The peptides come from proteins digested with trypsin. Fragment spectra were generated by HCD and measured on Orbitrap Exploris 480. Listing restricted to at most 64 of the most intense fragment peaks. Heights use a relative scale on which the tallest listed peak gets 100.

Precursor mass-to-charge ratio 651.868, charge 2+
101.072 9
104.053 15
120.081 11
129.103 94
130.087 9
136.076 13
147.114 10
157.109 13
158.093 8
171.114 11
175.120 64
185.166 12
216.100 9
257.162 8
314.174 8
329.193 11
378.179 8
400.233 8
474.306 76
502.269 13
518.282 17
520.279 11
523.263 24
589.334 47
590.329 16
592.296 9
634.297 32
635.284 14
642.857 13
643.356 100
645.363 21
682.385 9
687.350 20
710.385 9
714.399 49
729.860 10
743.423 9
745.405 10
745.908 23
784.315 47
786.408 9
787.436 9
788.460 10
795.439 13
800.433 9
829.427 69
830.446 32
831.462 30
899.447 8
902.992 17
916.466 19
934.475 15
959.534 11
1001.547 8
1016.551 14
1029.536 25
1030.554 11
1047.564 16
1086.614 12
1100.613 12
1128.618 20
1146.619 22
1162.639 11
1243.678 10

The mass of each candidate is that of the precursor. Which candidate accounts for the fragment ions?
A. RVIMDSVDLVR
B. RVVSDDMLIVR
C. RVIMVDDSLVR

Choose C, RVIMVDDSLVR. Count of matched b and y ions: 7 for A, 6 for B and 11 for C.

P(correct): 99%
Identified fragments: y1 +R 175.120, y4 +SLV 474.306, y5 +D 589.334, y8 +MVD 934.475, y9 +I 1047.564, y10 +V 1146.619, b6 714.399, b7 +D 829.427, b8 +S 916.466, b9 +L 1029.536, b10 +V 1128.618, y1-H2O 157.109, y1-NH3 158.093, y2-NH3 257.162, y7-NH3 786.408, b8-NH3 899.447, a9 1001.547, a10 1100.613, precursor-H2O^2 642.857, precursor-NH3^2 643.356, M immonium 104.053